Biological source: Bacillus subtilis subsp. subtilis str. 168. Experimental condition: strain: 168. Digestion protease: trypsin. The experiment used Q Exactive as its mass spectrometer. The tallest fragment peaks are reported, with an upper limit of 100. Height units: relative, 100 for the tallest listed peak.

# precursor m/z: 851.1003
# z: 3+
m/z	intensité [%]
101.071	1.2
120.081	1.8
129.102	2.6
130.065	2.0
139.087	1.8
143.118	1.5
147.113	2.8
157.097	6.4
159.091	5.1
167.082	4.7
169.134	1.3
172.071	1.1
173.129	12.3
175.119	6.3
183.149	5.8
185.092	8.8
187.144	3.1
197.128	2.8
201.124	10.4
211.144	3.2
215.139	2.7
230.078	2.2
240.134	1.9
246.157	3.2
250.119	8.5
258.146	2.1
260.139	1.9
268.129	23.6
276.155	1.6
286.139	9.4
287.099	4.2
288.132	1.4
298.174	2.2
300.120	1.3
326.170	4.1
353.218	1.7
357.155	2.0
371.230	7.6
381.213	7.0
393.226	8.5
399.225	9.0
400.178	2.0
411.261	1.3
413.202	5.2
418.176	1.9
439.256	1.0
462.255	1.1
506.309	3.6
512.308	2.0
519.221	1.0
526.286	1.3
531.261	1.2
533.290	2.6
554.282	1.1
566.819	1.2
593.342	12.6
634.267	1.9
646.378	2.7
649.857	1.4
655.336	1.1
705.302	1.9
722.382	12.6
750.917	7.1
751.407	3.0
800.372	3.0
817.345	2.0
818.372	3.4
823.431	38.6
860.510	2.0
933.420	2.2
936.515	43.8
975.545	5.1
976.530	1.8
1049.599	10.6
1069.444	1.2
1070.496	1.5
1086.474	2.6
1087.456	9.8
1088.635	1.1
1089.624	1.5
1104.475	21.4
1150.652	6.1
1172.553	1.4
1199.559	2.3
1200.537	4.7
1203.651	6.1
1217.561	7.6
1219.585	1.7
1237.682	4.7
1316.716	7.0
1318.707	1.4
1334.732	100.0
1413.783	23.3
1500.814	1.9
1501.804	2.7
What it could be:
* WTSMQAIDNGIPSTIITESLFAR, confident
Mods: none; Monoisotopic mass: 2550.2788 Da; Mass error: +0.1 ppm; Matched intensity: 76%; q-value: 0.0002; Protein: 6-phosphogluconate dehydrogenase, NAD(+)-dependent, decarboxylating (gntZ, P12013); Protein positions: 264-286; Stretches of unproven order: W1-T2, S3-Q5, I7-D8, N9-G10
What each peak is: 101.071 [immonium Q] | 120.081 [immonium F] | 157.097 [internal PS-CO] | 159.091 [immonium W] | 167.082 [internal PS-H2O] | 172.071 [internal NG] | 173.129 [internal SL-CO] | 175.119 [y1] | 183.149 [internal IP-CO] | 185.092 [internal PS] | 187.144 [internal TI-CO] | 197.128 [internal TI-H2O] | 201.124 [internal SL] | 211.144 [internal IP] | 215.139 [internal TI] | 230.078 [internal DN] | 246.157 [y2] | 260.139 [a2] | 268.129 [internal PST-H2O] | 286.139 [internal PST] | 287.099 [internal DNG] | 288.132 [b2] | 298.174 [internal IPS] | 357.155 [b3-H2O] | 393.226 [y3] | 399.225 [internal IPST] | 418.176 [internal SMQA] | 506.309 [y4] | 512.308 [internal PSTII] | 566.819 [y10-H2O^2] | 593.342 [y5] | 634.267 [b5] | 705.302 [b6] | 722.382 [y6] | 800.372 [b7-H2O] | 823.431 [y7] | 933.420 [b8] | 936.515 [y8] | 1049.599 [y9] | 1086.474 [b10-H2O] | 1087.456 [b10-NH3] | 1104.475 [b10] | 1150.652 [y10] | 1199.559 [b11-H2O] | 1200.537 [b11-NH3] | 1217.561 [b11] | 1237.682 [y11] | 1316.716 [y12-H2O] | 1334.732 [y12]